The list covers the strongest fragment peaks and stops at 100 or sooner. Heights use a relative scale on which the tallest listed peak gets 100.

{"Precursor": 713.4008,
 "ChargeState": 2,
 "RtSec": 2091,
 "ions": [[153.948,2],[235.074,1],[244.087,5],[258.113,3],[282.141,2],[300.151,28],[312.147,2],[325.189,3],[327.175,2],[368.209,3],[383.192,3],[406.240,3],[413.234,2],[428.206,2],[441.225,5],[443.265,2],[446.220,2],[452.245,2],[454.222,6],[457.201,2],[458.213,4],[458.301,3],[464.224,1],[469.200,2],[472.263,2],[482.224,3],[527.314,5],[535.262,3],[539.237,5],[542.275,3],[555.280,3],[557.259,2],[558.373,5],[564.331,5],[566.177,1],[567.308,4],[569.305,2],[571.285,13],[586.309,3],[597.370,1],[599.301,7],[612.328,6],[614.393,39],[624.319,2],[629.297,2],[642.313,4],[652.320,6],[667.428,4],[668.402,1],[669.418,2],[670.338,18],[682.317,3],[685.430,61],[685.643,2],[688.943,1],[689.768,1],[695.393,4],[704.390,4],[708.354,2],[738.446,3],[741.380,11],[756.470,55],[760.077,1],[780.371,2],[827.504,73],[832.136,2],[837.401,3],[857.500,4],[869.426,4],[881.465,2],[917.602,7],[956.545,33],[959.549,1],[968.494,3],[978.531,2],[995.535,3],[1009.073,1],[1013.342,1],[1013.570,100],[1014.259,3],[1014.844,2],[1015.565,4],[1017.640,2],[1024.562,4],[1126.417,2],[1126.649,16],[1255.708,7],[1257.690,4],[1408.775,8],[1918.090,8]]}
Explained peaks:
- 458.301: y4
- 614.393: y6 +GV
- 685.430: y7 +A
- 756.470: y8 +A
- 827.504: y9 +A
- 956.545: y10 +E
- 1013.570: y11 +G
- 1126.649: y12 +L
- 1255.708: y13 +E
- 300.151: b3 +GIE
- 413.234: b4 +L
- 599.301: b6 +GE
- 670.338: b7 +A
- 741.380: b8 +A
- 869.426: b10 +AG
- 968.494: b11 +V
- 597.370: y6-NH3
- 668.402: y7-NH3
- 282.141: b3-H2O
- 452.245: b5-H2O
- 652.320: b7-H2O
- 704.390: precursor-H2O++
Ranked matches: {"GIELGEAAAGVGLLR": "99%"}
Modified residues: none; Calculated mass: 1424.7987 Da; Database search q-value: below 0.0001; Protein match: Uncharacterized protein (PDIGIT_LOCUS7292, A0A9W4XQX5)

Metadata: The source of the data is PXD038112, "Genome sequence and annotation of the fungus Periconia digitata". Sample species: Periconia digitata. Experimental condition: strain: Y3 (CNCM I-4278); material: mycelium. Proteins were proteolysed with trypsin. Data acquired on timsTOF Pro.